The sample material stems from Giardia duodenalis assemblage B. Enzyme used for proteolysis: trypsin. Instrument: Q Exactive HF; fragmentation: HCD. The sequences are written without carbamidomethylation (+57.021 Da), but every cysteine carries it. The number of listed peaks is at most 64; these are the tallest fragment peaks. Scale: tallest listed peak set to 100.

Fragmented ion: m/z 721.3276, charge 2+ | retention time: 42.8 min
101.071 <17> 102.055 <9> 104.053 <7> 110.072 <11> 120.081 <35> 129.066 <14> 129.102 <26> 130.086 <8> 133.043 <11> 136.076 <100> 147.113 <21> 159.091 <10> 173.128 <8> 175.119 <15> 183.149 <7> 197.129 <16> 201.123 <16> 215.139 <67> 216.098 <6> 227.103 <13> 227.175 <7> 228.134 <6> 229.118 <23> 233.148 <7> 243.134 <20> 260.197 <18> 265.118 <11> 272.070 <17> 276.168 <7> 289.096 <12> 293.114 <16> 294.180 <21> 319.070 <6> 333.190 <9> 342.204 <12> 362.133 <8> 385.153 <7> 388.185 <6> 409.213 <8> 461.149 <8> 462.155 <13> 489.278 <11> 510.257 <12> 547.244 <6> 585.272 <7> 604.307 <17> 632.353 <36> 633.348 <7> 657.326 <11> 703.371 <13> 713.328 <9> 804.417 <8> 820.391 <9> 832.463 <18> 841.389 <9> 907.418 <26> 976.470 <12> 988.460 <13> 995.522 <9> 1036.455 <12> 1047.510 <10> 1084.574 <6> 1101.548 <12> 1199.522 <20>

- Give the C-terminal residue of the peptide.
  Residue: lysine (K).

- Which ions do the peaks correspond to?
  {"147.113": "y1 +K", "294.180": "y2 +F", "409.213": "y3 +D", "510.257": "y4 +T", "657.326": "y5 +F", "820.391": "y6 +Y", "907.418": "y7 +S", "1036.455": "y8 +E", "1199.522": "y9 +Y", "243.134": "b2 +EI", "129.102": "y1-H2O", "130.086": "y1-NH3", "276.168": "y2-H2O", "388.185": "b3-H2O", "102.055": "a1", "215.139": "a2", "265.118": "internal-YE-CO", "293.114": "internal-YE", "120.081": "imm(F)", "136.076": "imm(Y)"}

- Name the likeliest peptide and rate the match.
  EIYESYFTDFK (firm, 99%)

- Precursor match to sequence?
  From the calculated m/z, 721.3297, an error of -3.0 ppm follows.

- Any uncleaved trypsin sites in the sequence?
  Missed cleavages: none.

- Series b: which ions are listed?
  b2.